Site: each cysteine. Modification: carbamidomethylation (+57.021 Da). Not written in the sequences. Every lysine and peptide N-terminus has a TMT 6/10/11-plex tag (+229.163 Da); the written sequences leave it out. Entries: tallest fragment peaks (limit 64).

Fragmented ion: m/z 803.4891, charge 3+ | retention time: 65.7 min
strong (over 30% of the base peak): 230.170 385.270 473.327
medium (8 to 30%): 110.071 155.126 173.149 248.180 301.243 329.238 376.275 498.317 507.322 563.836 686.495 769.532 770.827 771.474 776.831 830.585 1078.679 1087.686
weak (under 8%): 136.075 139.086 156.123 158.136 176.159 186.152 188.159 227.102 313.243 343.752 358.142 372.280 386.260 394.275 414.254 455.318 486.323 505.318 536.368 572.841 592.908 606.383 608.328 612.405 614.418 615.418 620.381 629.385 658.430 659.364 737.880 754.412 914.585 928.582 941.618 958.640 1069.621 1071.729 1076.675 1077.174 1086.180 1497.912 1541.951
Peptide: VKT[+79.9663]PEMIIQKPK
P(correct): 99%
Mods: phosphorylation on T3
Bonds covered: 10 of 11
Precursor neutral mass: 2407.445 Da
Order not fixed by the main ion series: P4-E5
Fragment assignments: 227.102: int(PE) | 230.170: whole tag | 301.243: a1 | 329.238: b1 | 343.752: b2++ | 358.142: int(PEM) | 376.275: y1 | 385.270: b3-H3PO4++ | 455.318: y2-H2O | 473.327: y2 | 486.323: int(QK) | 498.317: b5-H3PO4++ | 536.368: y5++ | 563.836: b6-H3PO4++ | 592.908: y6++ | 620.381: b7-H3PO4++ | 658.430: y7++ | 686.495: b2 | 769.532: b3-H3PO4 | 770.827: prec-H3PO4+++ | 771.474: y9++ | 830.585: y3 | 941.618: y4-NH3 | 958.640: y4 | 1071.729: y5 | 1541.951: y9

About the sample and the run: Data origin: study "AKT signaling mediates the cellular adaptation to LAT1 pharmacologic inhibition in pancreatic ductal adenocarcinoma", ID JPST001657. The sample was obtained from Homo sapiens. Protease for the digest: trypsin. MS/MS acquired on Q Exactive.